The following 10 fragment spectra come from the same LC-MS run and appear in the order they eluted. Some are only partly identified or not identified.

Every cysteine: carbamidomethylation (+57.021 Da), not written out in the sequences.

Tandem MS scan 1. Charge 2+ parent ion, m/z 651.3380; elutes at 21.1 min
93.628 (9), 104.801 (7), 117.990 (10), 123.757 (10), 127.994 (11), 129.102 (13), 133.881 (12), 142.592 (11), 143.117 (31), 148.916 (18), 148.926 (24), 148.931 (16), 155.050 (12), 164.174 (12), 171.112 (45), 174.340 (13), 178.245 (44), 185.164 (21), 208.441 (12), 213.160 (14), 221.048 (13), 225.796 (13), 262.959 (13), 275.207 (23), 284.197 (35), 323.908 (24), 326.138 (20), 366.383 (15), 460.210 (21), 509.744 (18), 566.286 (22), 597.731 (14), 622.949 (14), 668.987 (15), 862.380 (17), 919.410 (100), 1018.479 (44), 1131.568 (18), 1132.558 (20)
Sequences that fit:
1. AVLVGNENDDKK | good, 90%
Peak assignments:
93.628 9 ?
104.801 7 ?
117.990 10 ?
123.757 10 ?
127.994 11 ?
129.102 13 y1-H2O
133.881 12 ?
142.592 11 ?
143.117 31 a2
148.916 18 ?
148.926 24 ?
148.931 16 ?
155.050 12 ?
164.174 12 ?
171.112 45 b2
174.340 13 ?
178.245 44 ?
185.164 21 int(VL-CO)
208.441 12 ?
213.160 14 int(VL)
221.048 13 ?
225.796 13 ?
262.959 13 ?
275.207 23 y2
284.197 35 b3
323.908 24 ?
326.138 20 ?
366.383 15 ?
460.210 21 y8(2+)
509.744 18 y9(2+)
566.286 22 y10(2+)
597.731 14 ?
622.949 14 ?
668.987 15 ?
862.380 17 ?
919.410 100 y8
1018.479 44 y9
1131.568 18 y10
1132.558 20 ?

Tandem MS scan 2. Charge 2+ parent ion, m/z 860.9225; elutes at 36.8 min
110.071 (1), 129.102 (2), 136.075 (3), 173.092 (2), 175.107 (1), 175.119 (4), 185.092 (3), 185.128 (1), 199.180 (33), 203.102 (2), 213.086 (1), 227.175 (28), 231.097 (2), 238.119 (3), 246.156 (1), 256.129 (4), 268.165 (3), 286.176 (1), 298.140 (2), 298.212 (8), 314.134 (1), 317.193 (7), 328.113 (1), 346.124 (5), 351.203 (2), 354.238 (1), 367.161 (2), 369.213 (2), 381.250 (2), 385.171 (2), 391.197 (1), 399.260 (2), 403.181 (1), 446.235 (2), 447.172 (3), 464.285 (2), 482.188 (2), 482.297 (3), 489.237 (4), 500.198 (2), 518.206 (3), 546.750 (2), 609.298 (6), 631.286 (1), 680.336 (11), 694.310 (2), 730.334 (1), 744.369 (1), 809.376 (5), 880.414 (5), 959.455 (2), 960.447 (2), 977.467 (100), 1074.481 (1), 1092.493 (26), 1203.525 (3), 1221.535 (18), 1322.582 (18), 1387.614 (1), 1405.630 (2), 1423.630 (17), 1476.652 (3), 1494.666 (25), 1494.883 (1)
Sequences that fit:
1. IIATTEDPAEAYEAAR | firm, 99%
Peak assignments:
110.071 1 ?
129.102 2 ?
136.075 3 immonium Y
173.092 2 int(AT)
175.107 1 int(TT-CO)
175.119 4 y1
185.092 3 int(DP-CO)
185.128 1 int(IA)
199.180 33 a2
203.102 2 int(TT)
213.086 1 int(DP)
227.175 28 b2
231.097 2 int(TE)
238.119 3 ?
246.156 1 y2
256.129 4 ?
268.165 3 int(IAT-H2O)
286.176 1 int(IAT)
298.140 2 int(PAE)
298.212 8 b3
314.134 1 ?
317.193 7 y3
328.113 1 int(TED-H2O)
346.124 5 int(TED)
351.203 2 ?
354.238 1 ?
367.161 2 ?
369.213 2 ?
381.250 2 b4-H2O
385.171 2 ?
391.197 1 ?
399.260 2 b4
403.181 1 int(ATTE)
446.235 2 y4
447.172 3 int(TTED)
464.285 2 ?
482.188 2 ?
482.297 3 b5-H2O
489.237 4 y9(2+)
500.198 2 ?
518.206 3 ?
546.750 2 y10(2+)
609.298 6 y5
631.286 1 ?
680.336 11 y6
694.310 2 ?
730.334 1 ?
744.369 1 b7
809.376 5 y7
880.414 5 y8
959.455 2 y9-H2O
960.447 2 y9-NH3
977.467 100 y9
1074.481 1 y10-H2O
1092.493 26 y10
1203.525 3 y11-H2O
1221.535 18 y11
1322.582 18 y12
1387.614 1 ?
1405.630 2 y13-H2O
1423.630 17 y13
1476.652 3 y14-H2O
1494.666 25 y14
1494.883 1 ?

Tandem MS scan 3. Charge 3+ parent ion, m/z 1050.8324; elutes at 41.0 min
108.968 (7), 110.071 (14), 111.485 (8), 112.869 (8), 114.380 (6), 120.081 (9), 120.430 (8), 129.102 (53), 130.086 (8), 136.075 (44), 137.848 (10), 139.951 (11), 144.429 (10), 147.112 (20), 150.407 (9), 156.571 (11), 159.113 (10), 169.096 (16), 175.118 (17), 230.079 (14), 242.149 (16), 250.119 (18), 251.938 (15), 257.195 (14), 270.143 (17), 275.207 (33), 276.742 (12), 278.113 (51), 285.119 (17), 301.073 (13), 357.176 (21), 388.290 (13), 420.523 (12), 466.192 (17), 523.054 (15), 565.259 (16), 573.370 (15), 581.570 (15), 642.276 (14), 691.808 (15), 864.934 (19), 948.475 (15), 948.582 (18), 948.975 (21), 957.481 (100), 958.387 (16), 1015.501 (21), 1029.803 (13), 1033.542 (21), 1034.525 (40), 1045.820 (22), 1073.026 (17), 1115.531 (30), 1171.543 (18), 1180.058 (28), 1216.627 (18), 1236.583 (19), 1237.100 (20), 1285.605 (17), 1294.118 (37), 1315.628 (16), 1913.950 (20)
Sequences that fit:
1. VSTNYNIESNDPAEDDHAETVLYNALKK | good, 90%
Peak assignments:
108.968 7 ?
110.071 14 immonium H
111.485 8 ?
112.869 8 ?
114.380 6 ?
120.081 9 ?
120.430 8 ?
129.102 53 y1-H2O
130.086 8 y1-NH3
136.075 44 immonium Y
137.848 10 ?
139.951 11 ?
144.429 10 ?
147.112 20 y1
150.407 9 ?
156.571 11 ?
159.113 10 a2
169.096 16 b2-H2O
175.118 17 ?
230.079 14 ?
242.149 16 ?
250.119 18 int(NY-CO)
251.938 15 ?
257.195 14 y2-H2O
270.143 17 b3-H2O
275.207 33 y2
276.742 12 ?
278.113 51 int(NY)
285.119 17 ?
301.073 13 ?
357.176 21 int(NIE)
388.290 13 y3
420.523 12 ?
466.192 17 int(STNY)
523.054 15 ?
565.259 16 b5
573.370 15 y5
581.570 15 ?
642.276 14 ?
691.808 15 ?
864.934 19 ?
948.475 15 y17-H2O(2+)
948.582 18 y8
948.975 21 y17-NH3(2+)
957.481 100 y17(2+)
958.387 16 ?
1015.501 21 ?
1029.803 13 ?
1033.542 21 ?
1034.525 40 ?
1045.820 22 ?
1073.026 17 ?
1115.531 30 y20(2+)
1171.543 18 y21-NH3(2+)
1180.058 28 y21(2+)
1216.627 18 ?
1236.583 19 y22(2+)
1237.100 20 ?
1285.605 17 ?
1294.118 37 ?
1315.628 16 ?
1913.950 20 y17

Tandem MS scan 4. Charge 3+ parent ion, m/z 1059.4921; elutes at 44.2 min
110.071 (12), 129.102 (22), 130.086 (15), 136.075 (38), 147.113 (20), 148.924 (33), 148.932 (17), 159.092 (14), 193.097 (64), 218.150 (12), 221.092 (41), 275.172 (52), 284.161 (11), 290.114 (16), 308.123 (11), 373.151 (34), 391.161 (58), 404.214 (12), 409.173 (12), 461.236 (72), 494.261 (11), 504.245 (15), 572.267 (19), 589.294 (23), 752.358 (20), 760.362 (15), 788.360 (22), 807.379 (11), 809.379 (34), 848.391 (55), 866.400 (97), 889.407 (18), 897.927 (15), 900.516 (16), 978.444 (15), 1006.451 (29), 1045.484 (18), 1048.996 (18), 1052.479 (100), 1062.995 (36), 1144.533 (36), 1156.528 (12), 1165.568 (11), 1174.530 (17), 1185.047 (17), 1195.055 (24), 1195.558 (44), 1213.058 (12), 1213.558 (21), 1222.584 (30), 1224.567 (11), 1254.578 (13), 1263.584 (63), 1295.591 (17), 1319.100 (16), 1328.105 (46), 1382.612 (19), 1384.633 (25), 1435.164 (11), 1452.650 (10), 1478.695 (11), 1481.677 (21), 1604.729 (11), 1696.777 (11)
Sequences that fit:
1. GYSTIEHTGFRPSFDVCGIWGGYQGEGAK | firm, 99%
Peak assignments:
110.071 12 immonium H
129.102 22 y1-H2O
130.086 15 y1-NH3
136.075 38 immonium Y
147.113 20 y1
148.924 33 ?
148.932 17 ?
159.092 14 immonium W
193.097 64 a2
218.150 12 y2
221.092 41 b2
275.172 52 y3
284.161 11 ?
290.114 16 b3-H2O
308.123 11 b3
373.151 34 ?
391.161 58 b4-H2O
404.214 12 y4
409.173 12 b4
461.236 72 y5
494.261 11 ?
504.245 15 b5-H2O
572.267 19 y6-NH3
589.294 23 y6
752.358 20 y7
760.362 15 a7
788.360 22 b7
807.379 11 ?
809.379 34 y8
848.391 55 b15(2+)
866.400 97 y9
889.407 18 b8
897.927 15 b16(2+)
900.516 16 ?
978.444 15 ?
1006.451 29 b18(2+)
1045.484 18 ?
1048.996 18 ?
1052.479 100 y10
1062.995 36 b19(2+)
1144.533 36 y21(2+)
1156.528 12 ?
1165.568 11 y11
1174.530 17 ?
1185.047 17 ?
1195.055 24 y22(2+)
1195.558 44 y22(2+) 13C
1213.058 12 b22(2+)
1213.558 21 b22(2+) 13C
1222.584 30 y12
1224.567 11 ?
1254.578 13 y23-H2O(2+)
1263.584 63 y23(2+)
1295.591 17 ?
1319.100 16 y24-H2O(2+)
1328.105 46 y24(2+)
1382.612 19 y13
1384.633 25 ?
1435.164 11 y26(2+)
1452.650 10 ?
1478.695 11 y27(2+)
1481.677 21 y14
1604.729 11 ?
1696.777 11 ?

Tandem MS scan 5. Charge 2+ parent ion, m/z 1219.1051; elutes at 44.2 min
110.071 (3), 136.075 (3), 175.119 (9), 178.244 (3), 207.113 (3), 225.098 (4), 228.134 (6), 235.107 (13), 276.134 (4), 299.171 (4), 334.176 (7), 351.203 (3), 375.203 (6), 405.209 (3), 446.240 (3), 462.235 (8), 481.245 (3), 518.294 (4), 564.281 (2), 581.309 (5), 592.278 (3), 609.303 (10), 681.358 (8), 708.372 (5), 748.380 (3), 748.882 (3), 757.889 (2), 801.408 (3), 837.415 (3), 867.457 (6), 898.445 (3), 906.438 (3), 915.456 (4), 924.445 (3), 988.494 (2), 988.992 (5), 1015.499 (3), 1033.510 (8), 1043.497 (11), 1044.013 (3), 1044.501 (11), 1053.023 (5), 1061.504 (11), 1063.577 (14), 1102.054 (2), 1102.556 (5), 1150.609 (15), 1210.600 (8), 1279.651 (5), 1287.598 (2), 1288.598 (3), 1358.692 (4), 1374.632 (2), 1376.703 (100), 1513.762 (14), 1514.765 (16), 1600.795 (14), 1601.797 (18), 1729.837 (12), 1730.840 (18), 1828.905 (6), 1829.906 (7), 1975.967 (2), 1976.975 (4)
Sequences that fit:
1. YAVQFVESHPESPVSVYLTER | firm, 99%
Peak assignments:
110.071 3 immonium H
136.075 3 immonium Y
175.119 9 y1
178.244 3 ?
207.113 3 a2
225.098 4 int(SH)
228.134 6 int(VQ)
235.107 13 b2
276.134 4 int(QF)
299.171 4 int(AVQ)
334.176 7 b3
351.203 3 ?
375.203 6 int(VQF)
405.209 3 y3
446.240 3 int(AVQF)
462.235 8 b4
481.245 3 ?
518.294 4 y4
564.281 2 ?
581.309 5 a5
592.278 3 b5-NH3
609.303 10 b5
681.358 8 y5
708.372 5 b6
748.380 3 y13-H2O(2+)
748.882 3 y13-H2O(2+) 13C
757.889 2 ?
801.408 3 ?
837.415 3 b7
867.457 6 y7
898.445 3 ?
906.438 3 b8-H2O
915.456 4 ?
924.445 3 b8
988.494 2 y17(2+)
988.992 5 y17(2+) 13C
1015.499 3 ?
1033.510 8 a9
1043.497 11 b9-H2O
1044.013 3 y18-NH3(2+)
1044.501 11 b9-H2O 13C
1053.023 5 ?
1061.504 11 b9
1063.577 14 y9
1102.054 2 y19(2+)
1102.556 5 y19(2+) 13C
1150.609 15 y10
1210.600 8 prec-NH3(2+)
1279.651 5 y11
1287.598 2 b11
1288.598 3 b11 13C
1358.692 4 y12-H2O
1374.632 2 b12
1376.703 100 y12
1513.762 14 y13
1514.765 16 y13 13C
1600.795 14 y14
1601.797 18 y14 13C
1729.837 12 y15
1730.840 18 y15 13C
1828.905 6 y16
1829.906 7 y16 13C
1975.967 2 y17
1976.975 4 y17 13C

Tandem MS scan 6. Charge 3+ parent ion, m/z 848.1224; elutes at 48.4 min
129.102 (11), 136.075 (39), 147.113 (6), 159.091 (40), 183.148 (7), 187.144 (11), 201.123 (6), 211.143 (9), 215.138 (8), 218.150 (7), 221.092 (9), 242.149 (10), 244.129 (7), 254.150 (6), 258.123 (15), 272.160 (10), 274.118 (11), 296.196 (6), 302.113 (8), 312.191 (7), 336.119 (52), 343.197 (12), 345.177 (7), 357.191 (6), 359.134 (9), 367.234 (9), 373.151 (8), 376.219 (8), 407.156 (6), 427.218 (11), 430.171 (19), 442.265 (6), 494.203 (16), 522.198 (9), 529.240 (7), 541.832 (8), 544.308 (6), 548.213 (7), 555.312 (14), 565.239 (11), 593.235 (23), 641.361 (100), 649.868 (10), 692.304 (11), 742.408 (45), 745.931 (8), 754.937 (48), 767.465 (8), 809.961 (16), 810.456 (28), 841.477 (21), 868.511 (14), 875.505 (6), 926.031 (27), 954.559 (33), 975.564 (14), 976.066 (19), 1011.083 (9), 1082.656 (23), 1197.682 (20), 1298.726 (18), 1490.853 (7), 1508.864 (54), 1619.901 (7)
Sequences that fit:
1. YGDWAVTIQPLTDKLVTPPASAAK | firm, 99%
Peak assignments:
129.102 11 y1-H2O
136.075 39 immonium Y
147.113 6 y1
159.091 40 immonium W
183.148 7 int(PL-CO)
187.144 11 int(TI-CO)
201.123 6 y2-NH3
211.143 9 int(PL)
215.138 8 int(TI)
218.150 7 y2
221.092 9 b2
242.149 10 int(IQ)
244.129 7 int(DK)
254.150 6 ?
258.123 15 int(WA)
272.160 10 y3-NH3
274.118 11 int(DW-CO)
296.196 6 ?
302.113 8 int(DW)
312.191 7 int(PLT)
336.119 52 b3
343.197 12 int(TIQ)
345.177 7 int(TDK)
357.191 6 int(WAV)
359.134 9 int(GDW)
367.234 9 ?
373.151 8 int(DWA)
376.219 8 y4
407.156 6 ?
427.218 11 int(PLTD)
430.171 19 int(GDWA)
442.265 6 int(VTIQ)
494.203 16 a4
522.198 9 b4
529.240 7 ?
541.832 8 y11(2+)
544.308 6 y6
548.213 7 ?
555.312 14 int(PLTDK)
565.239 11 a5
593.235 23 b5
641.361 100 y7
649.868 10 y13(2+)
692.304 11 b6
742.408 45 y8
745.931 8 y15-H2O(2+)
754.937 48 y15(2+)
767.465 8 ?
809.961 16 y16-H2O(2+)
810.456 28 y16-NH3(2+)
841.477 21 y9
868.511 14 ?
875.505 6 y17(2+)
926.031 27 y18(2+)
954.559 33 y10
975.564 14 y19(2+)
976.066 19 y19(2+) 13C
1011.083 9 y20(2+)
1082.656 23 y11
1197.682 20 y12
1298.726 18 y13
1490.853 7 y15-H2O
1508.864 54 y15
1619.901 7 y16-NH3

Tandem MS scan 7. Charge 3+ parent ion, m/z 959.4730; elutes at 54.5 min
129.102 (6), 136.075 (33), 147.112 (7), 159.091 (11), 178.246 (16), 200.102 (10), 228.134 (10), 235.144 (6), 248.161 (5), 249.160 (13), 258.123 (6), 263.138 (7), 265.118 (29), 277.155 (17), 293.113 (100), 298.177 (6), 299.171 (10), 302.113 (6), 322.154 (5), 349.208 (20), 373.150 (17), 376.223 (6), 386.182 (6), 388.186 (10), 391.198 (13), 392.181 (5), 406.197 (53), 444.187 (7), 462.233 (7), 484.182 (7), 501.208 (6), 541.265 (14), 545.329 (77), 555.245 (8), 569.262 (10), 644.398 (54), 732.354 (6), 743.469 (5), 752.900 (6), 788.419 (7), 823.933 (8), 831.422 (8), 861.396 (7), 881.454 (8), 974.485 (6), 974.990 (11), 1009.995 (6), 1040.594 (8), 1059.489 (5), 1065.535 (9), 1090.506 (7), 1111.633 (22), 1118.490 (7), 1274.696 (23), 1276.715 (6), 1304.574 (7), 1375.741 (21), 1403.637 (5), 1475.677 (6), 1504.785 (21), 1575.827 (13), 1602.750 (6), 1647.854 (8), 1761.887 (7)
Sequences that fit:
1. YEIYVQAWDAAETYADMLVVPVTTK | good, 90%
Peak assignments:
129.102 6 y1-H2O
136.075 33 immonium Y
147.112 7 y1
159.091 11 immonium W
178.246 16 ?
200.102 10 int(QA)
228.134 10 int(VQ)
235.144 6 int(YV-CO)
248.161 5 y2
249.160 13 int(IY-CO)
258.123 6 int(AW)
263.138 7 int(YV)
265.118 29 a2
277.155 17 int(IY)
293.113 100 b2
298.177 6 int(PVT)
299.171 10 int(VQA)
302.113 6 int(WD)
322.154 5 ?
349.208 20 y3
373.150 17 int(AWD)
376.223 6 int(IYV)
386.182 6 int(QAW)
388.186 10 b3-H2O
391.198 13 int(YVQ)
392.181 5 ?
406.197 53 b3
444.187 7 int(AWDA)
462.233 7 int(YVQA)
484.182 7 ?
501.208 6 int(QAWD)
541.265 14 a4
545.329 77 y5
555.245 8 ?
569.262 10 b4
644.398 54 y6
732.354 6 ?
743.469 5 y7
752.900 6 ?
788.419 7 ?
823.933 8 ?
831.422 8 ?
861.396 7 ?
881.454 8 ?
974.485 6 ?
974.990 11 ?
1009.995 6 ?
1040.594 8 ?
1059.489 5 ?
1065.535 9 ?
1090.506 7 ?
1111.633 22 ?
1118.490 7 ?
1274.696 23 ?
1276.715 6 ?
1304.574 7 ?
1375.741 21 ?
1403.637 5 ?
1475.677 6 ?
1504.785 21 ?
1575.827 13 ?
1602.750 6 ?
1647.854 8 ?
1761.887 7 ?

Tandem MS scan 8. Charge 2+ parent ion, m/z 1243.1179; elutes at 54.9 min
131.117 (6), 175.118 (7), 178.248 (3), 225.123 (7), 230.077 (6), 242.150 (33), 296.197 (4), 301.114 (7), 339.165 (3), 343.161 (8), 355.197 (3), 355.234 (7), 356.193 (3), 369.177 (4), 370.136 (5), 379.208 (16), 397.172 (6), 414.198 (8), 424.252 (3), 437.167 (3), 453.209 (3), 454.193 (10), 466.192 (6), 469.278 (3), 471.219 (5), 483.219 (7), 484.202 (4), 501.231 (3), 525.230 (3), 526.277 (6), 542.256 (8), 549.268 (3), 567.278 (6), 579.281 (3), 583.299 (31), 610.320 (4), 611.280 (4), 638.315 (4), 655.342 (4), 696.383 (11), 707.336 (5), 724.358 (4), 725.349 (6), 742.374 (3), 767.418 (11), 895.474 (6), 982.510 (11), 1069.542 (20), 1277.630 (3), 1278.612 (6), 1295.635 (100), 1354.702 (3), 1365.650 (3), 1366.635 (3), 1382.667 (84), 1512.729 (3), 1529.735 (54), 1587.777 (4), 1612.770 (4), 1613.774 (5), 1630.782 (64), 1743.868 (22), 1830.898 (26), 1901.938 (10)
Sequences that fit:
1. LQLNDASLTFSPESSQALGFGFR | firm, 99%
Peak assignments:
131.117 6 ?
175.118 7 y1
178.248 3 ?
225.123 7 b2-NH3
230.077 6 int(ND)
242.150 33 b2
296.197 4 ?
301.114 7 int(NDA)
339.165 3 ?
343.161 8 int(LND)
355.197 3 ?
355.234 7 b3
356.193 3 int(QLN)
369.177 4 ?
370.136 5 ?
379.208 16 y3
397.172 6 ?
414.198 8 int(LNDA)
424.252 3 ?
437.167 3 ?
453.209 3 ?
454.193 10 ?
466.192 6 ?
469.278 3 b4
471.219 5 int(QLND)
483.219 7 ?
484.202 4 ?
501.231 3 ?
525.230 3 ?
526.277 6 y4
542.256 8 ?
549.268 3 ?
567.278 6 b5-NH3
579.281 3 ?
583.299 31 y5
610.320 4 ?
611.280 4 ?
638.315 4 b6-NH3
655.342 4 b6
696.383 11 y6
707.336 5 ?
724.358 4 b7-H2O
725.349 6 b7-NH3
742.374 3 b7
767.418 11 y7
895.474 6 y8
982.510 11 y9
1069.542 20 y10
1277.630 3 y12-H2O
1278.612 6 y12-NH3
1295.635 100 y12
1354.702 3 ?
1365.650 3 y13-NH3
1366.635 3 ?
1382.667 84 y13
1512.729 3 ?
1529.735 54 y14
1587.777 4 ?
1612.770 4 y15-H2O
1613.774 5 y15-H2O 13C
1630.782 64 y15
1743.868 22 y16
1830.898 26 y17
1901.938 10 y18

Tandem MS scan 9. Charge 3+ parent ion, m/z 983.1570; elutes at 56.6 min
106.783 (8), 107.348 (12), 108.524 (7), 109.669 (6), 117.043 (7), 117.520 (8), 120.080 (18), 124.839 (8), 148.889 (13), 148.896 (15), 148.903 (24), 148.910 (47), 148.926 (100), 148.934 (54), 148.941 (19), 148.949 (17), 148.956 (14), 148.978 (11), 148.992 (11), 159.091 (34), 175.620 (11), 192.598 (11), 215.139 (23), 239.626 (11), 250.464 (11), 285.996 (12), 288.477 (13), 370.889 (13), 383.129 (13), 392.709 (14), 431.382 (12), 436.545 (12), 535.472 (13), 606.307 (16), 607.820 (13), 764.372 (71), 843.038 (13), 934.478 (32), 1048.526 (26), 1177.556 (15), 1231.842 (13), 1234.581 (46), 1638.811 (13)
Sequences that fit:
1. ELPFLFAHTPGVFAWGENGLGTGTAAMR | tentative, 60%
Peak assignments:
106.783 8 ?
107.348 12 ?
108.524 7 ?
109.669 6 ?
117.043 7 ?
117.520 8 ?
120.080 18 immonium F
124.839 8 ?
148.889 13 ?
148.896 15 ?
148.903 24 ?
148.910 47 ?
148.926 100 ?
148.934 54 ?
148.941 19 ?
148.949 17 ?
148.956 14 ?
148.978 11 ?
148.992 11 ?
159.091 34 immonium W
175.620 11 ?
192.598 11 ?
215.139 23 a2
239.626 11 ?
250.464 11 ?
285.996 12 ?
288.477 13 ?
370.889 13 ?
383.129 13 ?
392.709 14 ?
431.382 12 ?
436.545 12 ?
535.472 13 ?
606.307 16 y6
607.820 13 ?
764.372 71 y8
843.038 13 ?
934.478 32 y10
1048.526 26 y11
1177.556 15 y12
1231.842 13 ?
1234.581 46 y13
1638.811 13 ?

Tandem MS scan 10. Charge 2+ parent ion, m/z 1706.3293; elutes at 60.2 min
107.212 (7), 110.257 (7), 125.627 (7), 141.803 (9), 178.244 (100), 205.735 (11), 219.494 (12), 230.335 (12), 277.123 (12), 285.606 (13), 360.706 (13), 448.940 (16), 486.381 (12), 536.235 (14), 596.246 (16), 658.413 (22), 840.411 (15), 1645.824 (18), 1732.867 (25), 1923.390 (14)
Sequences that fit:
1. ASDVYVMPSVSEPFGISPLEAMQCGTPTIISK | tentative, 60%
Peak assignments:
107.212 7 ?
110.257 7 ?
125.627 7 ?
141.803 9 ?
178.244 100 ?
205.735 11 ?
219.494 12 ?
230.335 12 ?
277.123 12 ?
285.606 13 ?
360.706 13 ?
448.940 16 ?
486.381 12 ?
536.235 14 b5
596.246 16 ?
658.413 22 y6
840.411 15 ?
1645.824 18 y15
1732.867 25 y16
1923.390 14 ?

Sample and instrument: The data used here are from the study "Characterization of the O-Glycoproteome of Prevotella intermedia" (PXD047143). Biological source: Prevotella intermedia ATCC 25611 = DSM 20706. Conditions of this sample: strain: ATCC 25611. The proteins underwent trypsin digestion. Data acquired on Orbitrap Fusion Lumos.